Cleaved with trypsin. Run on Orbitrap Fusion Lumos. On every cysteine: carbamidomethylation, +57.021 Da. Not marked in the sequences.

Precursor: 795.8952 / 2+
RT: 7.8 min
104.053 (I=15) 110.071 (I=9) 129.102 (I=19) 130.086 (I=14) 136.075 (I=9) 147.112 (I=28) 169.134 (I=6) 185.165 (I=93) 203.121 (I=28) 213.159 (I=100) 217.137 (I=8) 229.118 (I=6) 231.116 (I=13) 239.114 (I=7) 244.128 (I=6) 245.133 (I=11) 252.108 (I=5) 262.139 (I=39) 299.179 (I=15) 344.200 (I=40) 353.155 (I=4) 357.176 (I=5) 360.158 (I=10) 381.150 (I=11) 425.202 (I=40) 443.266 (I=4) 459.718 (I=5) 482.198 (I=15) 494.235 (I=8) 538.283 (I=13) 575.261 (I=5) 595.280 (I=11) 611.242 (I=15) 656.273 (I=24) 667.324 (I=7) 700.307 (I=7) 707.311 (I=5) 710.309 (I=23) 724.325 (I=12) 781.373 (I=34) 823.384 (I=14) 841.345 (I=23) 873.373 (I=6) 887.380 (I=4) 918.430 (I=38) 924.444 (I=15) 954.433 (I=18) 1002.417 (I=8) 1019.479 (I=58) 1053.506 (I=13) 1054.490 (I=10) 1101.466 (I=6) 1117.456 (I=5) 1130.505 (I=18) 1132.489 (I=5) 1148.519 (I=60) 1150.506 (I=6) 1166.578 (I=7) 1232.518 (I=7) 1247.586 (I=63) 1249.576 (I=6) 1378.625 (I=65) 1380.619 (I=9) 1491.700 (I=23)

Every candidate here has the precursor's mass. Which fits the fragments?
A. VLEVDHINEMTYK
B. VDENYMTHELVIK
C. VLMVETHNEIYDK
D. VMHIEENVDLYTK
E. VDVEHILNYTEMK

C

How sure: secure
Peak identities:
213.16,b2
185.17,a2
1378.63,y11
1247.59,y10
1148.52,y9
1019.48,y8
425.20,y3
344.20,b3
262.14,y2
918.43,y7
781.37,y6
203.12,int. MV-28
147.11,y1
1491.70,y12
129.10,y1-18
1130.51,y9-18
482.20,int. ETHN
104.05,imm(M)
130.09,y1-17
231.12,int. MV
1053.51,b9
538.28,y4
245.13,int. LM
381.15,int. HNE
360.16,int. MVE
110.07,imm(H)
136.08,imm(Y)
217.14,int. LM-28
494.24,int. HNEI
1166.58,b10
239.11,int. TH
667.32,y5
244.13,y2-18
229.12,int. VE
459.72,y7^2
252.11,int. HN
357.18,int. NEI
353.16,int. THN
443.27,b4